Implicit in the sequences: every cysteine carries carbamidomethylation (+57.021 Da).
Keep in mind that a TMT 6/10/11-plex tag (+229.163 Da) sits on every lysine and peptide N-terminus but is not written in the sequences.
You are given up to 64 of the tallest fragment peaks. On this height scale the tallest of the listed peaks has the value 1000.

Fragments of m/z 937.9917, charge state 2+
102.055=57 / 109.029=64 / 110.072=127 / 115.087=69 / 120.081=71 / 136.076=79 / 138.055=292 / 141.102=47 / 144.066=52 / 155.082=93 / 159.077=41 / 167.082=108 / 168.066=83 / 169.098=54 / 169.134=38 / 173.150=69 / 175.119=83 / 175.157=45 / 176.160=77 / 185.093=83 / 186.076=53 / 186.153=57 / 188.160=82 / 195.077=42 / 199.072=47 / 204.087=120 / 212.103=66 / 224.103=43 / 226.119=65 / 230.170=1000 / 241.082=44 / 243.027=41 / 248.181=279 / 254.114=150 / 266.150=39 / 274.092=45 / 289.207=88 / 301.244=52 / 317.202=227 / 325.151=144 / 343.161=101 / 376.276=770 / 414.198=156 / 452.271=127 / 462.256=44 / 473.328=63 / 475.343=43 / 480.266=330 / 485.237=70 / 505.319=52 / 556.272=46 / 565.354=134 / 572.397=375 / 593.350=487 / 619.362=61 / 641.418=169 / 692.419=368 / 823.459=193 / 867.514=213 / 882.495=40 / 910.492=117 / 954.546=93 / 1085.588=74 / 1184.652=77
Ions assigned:
mz,ion
376.276,y1 +K
475.343,y2 +V
572.397,y3 +P
317.202,b1 +S
480.266,b2 +Y
593.350,b3 +I
692.419,b4 +V
823.459,b5 +M
910.492,b6 +S
641.418,y4-98
867.514,y6-98
954.546,y7-98
1085.588,y8-98
1184.652,y9-98
462.256,b2-18
289.207,a1
452.271,a2
565.354,a3
882.495,a6
167.082,internal SP-18
185.093,internal SP
102.055,imm. E
136.076,imm. Y
230.170,whole tag
Proposed sequence: SYIVMSPES[Phospho]PVK - confident
Modifications: phosphorylation on S9
Formula: C76[13C]8H138N15[15N]2O26PS
Matched intensity: 62%
Bonds covered: 9 of 11
Protein: Zinc finger and BTB domain-containing protein 44 (ZBTB44, Q8NCP5)
Location: 186-197
Species: Homo sapiens
Order taken from the database: P7-S9

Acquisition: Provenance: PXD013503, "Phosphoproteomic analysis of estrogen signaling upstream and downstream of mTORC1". Organism: Homo sapiens. Conditions of this sample: strain: MCF-7; material: cells; mixed conditions: estrogen; estrogen plus rapamycin. What were the spectra measured on? Q Exactive.